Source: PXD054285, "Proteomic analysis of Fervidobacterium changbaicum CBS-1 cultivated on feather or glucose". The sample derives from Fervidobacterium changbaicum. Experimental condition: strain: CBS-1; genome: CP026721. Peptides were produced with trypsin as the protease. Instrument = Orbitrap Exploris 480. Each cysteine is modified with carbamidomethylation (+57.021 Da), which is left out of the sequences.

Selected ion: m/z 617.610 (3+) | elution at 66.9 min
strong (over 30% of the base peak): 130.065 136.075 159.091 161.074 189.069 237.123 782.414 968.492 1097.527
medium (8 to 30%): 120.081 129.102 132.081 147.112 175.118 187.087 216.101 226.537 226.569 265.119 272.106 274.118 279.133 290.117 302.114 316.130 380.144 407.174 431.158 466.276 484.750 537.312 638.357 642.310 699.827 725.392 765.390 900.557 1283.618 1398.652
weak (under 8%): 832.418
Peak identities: y1 175.118, y3 466.276, y4 537.312, y5 638.357, y6 725.392, y7 782.414, y8 968.492, y8 2+ 484.750, y9 1097.527, y10 1283.618, y10 2+ 642.310, y11 1398.652, y11 2+ 699.827, b2 189.069, b3 290.117, y7-NH3 765.390, b3-H2O 272.106, a2 161.074, internal-TY-CO 237.123, internal-TY 265.119, internal-DW-CO 274.118, internal-DW 302.114, internal-WE 316.130, internal-TYD 380.144, internal-DWE 431.158, immonium Y 136.075, immonium W 159.091
ID: GMTYDWEWGSTAYKR - 0.99
Chemical formula: C84H115N21O25S
Monoisotopic mass: 1849.8094 Da
Bond coverage: 12 of 14
Termini: one end was not made by the enzyme
Residues whose order the peaks leave open: G1-M2, Y13-K14